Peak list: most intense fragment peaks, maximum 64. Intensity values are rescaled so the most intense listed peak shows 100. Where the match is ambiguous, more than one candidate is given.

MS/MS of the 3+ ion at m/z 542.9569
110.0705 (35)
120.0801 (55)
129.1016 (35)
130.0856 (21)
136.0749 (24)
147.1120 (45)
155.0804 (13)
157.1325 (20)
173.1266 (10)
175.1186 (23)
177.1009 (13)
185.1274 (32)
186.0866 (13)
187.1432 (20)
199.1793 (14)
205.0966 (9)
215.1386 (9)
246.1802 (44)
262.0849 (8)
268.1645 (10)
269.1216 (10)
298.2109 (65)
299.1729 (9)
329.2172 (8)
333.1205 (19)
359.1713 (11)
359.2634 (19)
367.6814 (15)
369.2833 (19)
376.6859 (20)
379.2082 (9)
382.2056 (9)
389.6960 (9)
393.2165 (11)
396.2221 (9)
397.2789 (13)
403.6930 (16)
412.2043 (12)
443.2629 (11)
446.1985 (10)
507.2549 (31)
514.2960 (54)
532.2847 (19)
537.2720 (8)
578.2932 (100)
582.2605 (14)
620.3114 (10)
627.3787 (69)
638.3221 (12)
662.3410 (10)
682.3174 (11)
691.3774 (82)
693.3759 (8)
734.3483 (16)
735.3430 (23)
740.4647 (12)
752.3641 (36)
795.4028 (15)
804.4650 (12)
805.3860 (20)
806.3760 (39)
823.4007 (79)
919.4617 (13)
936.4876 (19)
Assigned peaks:
y(5): 578.2932
y(6): 691.3774
b(8): 823.4007
y(6)-CH4SO: 627.3787
ALI internal: 298.2109
y(5)-CH4SO: 514.2960
y(1): 147.1120
y(2): 246.1802
b(8)-NH3: 806.3760
b(7): 752.3641
imm H: 110.0705
y(1)-H2O: 129.1016
AL internal: 185.1274
y(4): 507.2549
b(7)-NH3: 735.3430
y(1)-NH3: 130.0856
AL-CO internal: 157.1325
b(7)^2: 376.6859
b(8)-H2O: 805.3860
b(9): 936.4876
ANM[Oxidation] internal: 333.1205
b(8)-NH3^2: 403.6930
b(7)-H2O: 734.3483
a(8): 795.4028
b(7)-H2O^2: 367.6814
NA internal: 186.0866
b(9)-NH3: 919.4617
y(7): 804.4650
b(8)^2: 412.2043
b(6): 638.3221
y(7)-CH4SO: 740.4647
y(3): 393.2165
b(6)-H2O: 620.3114
b(3): 379.2082
b(5): 537.2720
NM[Oxidation] internal: 262.0849
y(3)-CH4SO: 329.2172
Candidate: QLHGTTNALIANM[Oxidation]VK
Est. probability: 0.99
Modified residues: oxidation on M13
Precursor error: -4.3 ppm
Intensity explained: 73%
Residues whose order the peaks leave open: Q1-H3, G4-T5

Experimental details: Cleavage enzyme: trypsin. Mass spectrometer Orbitrap Exploris 480, fragmentation HCD.